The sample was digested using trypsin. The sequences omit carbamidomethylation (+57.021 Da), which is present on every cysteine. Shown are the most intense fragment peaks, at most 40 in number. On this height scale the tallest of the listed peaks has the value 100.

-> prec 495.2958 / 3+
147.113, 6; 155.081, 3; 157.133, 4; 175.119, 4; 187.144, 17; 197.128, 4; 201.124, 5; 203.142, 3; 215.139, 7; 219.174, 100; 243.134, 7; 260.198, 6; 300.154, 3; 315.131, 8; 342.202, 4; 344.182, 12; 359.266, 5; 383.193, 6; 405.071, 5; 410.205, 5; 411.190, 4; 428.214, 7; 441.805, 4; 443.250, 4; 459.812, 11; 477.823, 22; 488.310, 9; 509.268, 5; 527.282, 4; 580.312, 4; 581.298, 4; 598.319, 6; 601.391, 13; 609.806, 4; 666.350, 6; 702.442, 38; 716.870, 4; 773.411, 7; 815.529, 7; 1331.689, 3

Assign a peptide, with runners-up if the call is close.
QADIVAALTLEVLK (very high, 99%)

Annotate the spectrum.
[(702.442, "y6"), (601.391, "y5"), (344.182, "TLE internal"), (488.310, "y4"), (315.131, "b3"), (428.214, "b4"), (815.529, "y7"), (147.113, "y1"), (260.198, "y2"), (598.319, "b6"), (509.268, "b5-18"), (410.205, "b4-18"), (359.266, "y3"), (581.298, "b6-17"), (580.312, "b6-18"), (527.282, "b5"), (411.190, "b4-17"), (443.250, "TLEV internal"), (342.202, "LEV internal"), (300.154, "ADI internal")]

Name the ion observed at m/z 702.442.
m/z 702.442 is identified as y6, representing the last 6 residues (TLEVLK), charge 1+.

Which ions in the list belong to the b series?
b3, b4, b5 and b6.

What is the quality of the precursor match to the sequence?
The error is -0.1 ppm, given a calculated m/z of 495.2959.